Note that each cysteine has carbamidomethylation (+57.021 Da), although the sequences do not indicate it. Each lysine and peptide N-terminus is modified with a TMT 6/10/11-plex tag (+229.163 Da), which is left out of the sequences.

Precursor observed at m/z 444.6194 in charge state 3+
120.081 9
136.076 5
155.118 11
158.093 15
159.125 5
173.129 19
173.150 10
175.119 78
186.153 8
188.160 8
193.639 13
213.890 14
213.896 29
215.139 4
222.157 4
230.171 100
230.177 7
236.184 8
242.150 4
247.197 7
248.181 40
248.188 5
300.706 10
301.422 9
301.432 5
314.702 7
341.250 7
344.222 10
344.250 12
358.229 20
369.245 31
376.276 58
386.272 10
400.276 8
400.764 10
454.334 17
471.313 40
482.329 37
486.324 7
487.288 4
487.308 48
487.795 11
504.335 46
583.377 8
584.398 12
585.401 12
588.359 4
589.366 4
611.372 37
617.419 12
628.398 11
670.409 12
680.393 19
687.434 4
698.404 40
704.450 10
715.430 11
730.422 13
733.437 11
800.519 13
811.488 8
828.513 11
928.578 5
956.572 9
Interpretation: RIESLQK
Posterior probability: 75%
Also possible: RLESIQK, 20%
The sequence fits with Ile and with Leu.
Observed mass: 1330.836 Da
Labelled peaks (best match): 376.276 [y1+] | 504.335 [y2+] | 617.419 [y3+] | 704.450 [y4+] | 386.272 [b1+] | 193.639 [b1++] | 628.398 [b3+] | 314.702 [b3++] | 715.430 [b4+] | 828.513 [b5+] | 956.572 [b6+] | 486.324 [y2-H2O+] | 487.308 [y2-NH3+] | 482.329 [b2-NH3+] | 611.372 [b3-NH3+] | 698.404 [b4-NH3+] | 811.488 [b5-NH3+] | 687.434 [a4+] | 800.519 [a5+] | 928.578 [a6+] | 230.171 [intact tag]

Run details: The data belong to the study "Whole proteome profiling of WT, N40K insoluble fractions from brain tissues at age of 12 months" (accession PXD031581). organism=Mus musculus. Cleaved with trypsin. Run on Q Exactive HF, fragmented with HCD.